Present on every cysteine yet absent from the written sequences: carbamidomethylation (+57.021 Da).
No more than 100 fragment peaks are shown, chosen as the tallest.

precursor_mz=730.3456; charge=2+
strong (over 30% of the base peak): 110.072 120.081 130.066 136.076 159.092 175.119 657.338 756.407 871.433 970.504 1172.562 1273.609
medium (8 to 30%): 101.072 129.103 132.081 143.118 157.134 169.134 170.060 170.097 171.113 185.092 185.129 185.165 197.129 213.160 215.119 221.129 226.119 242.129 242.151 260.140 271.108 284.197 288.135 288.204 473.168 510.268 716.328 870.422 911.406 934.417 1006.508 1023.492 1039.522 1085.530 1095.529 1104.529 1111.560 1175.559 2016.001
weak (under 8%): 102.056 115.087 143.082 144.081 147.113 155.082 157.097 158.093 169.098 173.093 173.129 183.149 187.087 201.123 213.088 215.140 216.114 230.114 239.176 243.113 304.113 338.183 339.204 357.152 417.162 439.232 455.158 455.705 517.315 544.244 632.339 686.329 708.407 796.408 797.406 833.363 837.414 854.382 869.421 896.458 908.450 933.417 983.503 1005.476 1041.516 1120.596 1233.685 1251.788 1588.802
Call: WTSDVDVFATYR [very strong, 99%]
PTMs: none
Formula: C67H94N16O21
Theoretical neutral mass: 1458.6779 Da
Explained intensity: 44%
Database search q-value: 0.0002
Protein: Ribonuclease E (rne, A0ABY3Z6B9)
Residues: 855-866
Organism: Streptomyces rimosus
Explained peaks: 120.081 is imm(F), 136.076 is imm(Y), 155.082 is int. AT-H2O, 158.093 is y1-NH3, 159.092 is imm(W), 173.093 is int. AT, 175.119 is y1, 260.140 is a2, 288.135 is b2, 304.113 is int. TSD, 338.183 is y2, 417.162 is int. SDVD, 439.232 is y3, 510.268 is y4, 657.338 is y5, 756.407 is y6, 871.433 is y7, 970.504 is y8, 1085.530 is y9, 1172.562 is y10, 1273.609 is y11

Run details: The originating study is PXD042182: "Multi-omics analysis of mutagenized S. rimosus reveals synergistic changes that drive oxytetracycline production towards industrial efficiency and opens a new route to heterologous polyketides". Species of origin: Streptomyces rimosus subsp. rimosus. The sample: material: cells. The proteins were cleaved with trypsin. Measured on Q Exactive HF. The peak lists were processed by MaxQuant, which moves fragments of known charge to their 1+ m/z.